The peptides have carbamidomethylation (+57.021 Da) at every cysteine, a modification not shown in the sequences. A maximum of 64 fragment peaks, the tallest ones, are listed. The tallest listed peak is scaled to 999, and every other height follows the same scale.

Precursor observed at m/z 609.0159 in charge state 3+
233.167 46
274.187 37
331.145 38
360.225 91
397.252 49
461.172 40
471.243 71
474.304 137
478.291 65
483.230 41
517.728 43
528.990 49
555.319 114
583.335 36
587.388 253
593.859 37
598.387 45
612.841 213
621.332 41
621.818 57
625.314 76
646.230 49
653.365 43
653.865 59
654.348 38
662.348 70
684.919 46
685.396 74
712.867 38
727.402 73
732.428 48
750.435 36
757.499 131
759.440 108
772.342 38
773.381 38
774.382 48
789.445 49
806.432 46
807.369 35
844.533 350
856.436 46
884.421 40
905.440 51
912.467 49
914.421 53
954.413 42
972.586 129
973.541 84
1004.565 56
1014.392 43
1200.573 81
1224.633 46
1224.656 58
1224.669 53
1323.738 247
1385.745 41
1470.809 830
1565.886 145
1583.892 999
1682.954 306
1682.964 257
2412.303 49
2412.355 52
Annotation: 274.187 (y2 +VR) | 474.304 (y4 +SL) | 587.388 (y5 +L) | 757.499 (y7 +GL) | 844.533 (y8 +S) | 972.586 (y9 +Q) | 1224.669 (y11 +DH) | 612.841 (y11++) | 1323.738 (y12 +V) | 1470.809 (y13 +F) | 1583.892 (y14 +L) | 1682.954 (y15 +V) | 653.365 (y12-H2O++) | 653.865 (y12-NH3++) | 727.402 (y13-NH3++) | 1565.886 (y14-H2O)
Peptide matches:
1. AAVLFVDHQSGLLSLVR (99%)
Modifications: none
Calculated monoisotopic mass: 1824.0258 Da
Precursor error: +0.1 ppm
Intensity explained: 59%
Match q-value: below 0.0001

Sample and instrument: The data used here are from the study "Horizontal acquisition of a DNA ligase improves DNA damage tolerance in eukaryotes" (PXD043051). Sample organism: Adineta vaga. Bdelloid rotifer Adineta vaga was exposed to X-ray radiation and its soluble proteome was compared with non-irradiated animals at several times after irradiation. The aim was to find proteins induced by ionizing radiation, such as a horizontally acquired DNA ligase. Sample details: material: whole animal soluble protein extract. The enzyme used for digestion was trypsin. MS instrument: timsTOF Pro.